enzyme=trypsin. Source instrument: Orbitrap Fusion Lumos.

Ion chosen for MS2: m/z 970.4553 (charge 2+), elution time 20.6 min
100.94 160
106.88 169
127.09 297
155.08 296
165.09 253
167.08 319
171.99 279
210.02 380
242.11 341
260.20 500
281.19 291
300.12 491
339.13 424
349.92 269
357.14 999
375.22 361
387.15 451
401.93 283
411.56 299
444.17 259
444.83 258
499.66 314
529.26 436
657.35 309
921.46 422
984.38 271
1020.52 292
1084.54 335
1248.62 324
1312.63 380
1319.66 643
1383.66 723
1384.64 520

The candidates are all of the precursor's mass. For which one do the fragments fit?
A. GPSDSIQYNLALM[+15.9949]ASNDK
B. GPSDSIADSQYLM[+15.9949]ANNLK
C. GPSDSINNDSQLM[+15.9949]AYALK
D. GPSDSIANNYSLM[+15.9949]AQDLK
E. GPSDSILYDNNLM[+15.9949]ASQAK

D: GPSDSIANNYSLM[+15.9949]AQDLK. Matched b and y ions: 5 for A, 7 for B, 6 for C, 10 for D and 5 for E.

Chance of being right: 99%
Explained peaks: {"a2": 127.09, "b2": 155.08, "b3": 242.11, "y2": 260.20, "int(PSD)": 300.12, "b4-H2O": 339.13, "b4": 357.14, "y3": 375.22, "int(PSDS)": 387.15, "b5": 444.17, "y6-CH4SO": 657.35, "y8": 921.46, "y9": 1084.54, "y11-CH4SO": 1248.62, "y11": 1312.63, "y12-CH4SO": 1319.66, "y12": 1383.66}